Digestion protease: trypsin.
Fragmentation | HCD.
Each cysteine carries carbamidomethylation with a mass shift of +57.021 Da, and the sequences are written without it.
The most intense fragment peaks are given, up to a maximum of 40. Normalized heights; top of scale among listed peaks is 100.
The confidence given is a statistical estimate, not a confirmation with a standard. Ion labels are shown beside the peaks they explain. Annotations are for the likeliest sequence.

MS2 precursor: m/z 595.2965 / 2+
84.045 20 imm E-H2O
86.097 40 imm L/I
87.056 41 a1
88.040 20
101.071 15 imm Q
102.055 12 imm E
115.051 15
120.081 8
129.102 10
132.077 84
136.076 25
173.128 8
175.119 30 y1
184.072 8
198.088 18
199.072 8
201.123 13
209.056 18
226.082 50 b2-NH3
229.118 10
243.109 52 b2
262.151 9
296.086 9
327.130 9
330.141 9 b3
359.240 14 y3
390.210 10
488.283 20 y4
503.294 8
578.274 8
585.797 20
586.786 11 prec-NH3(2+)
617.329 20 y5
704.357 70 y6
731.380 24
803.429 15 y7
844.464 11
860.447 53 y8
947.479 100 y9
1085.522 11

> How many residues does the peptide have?
11 amino acid residues.

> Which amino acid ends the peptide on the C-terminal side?
R, that is, arginine.

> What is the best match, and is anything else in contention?
NQSGVSEEALR (confident, 99%)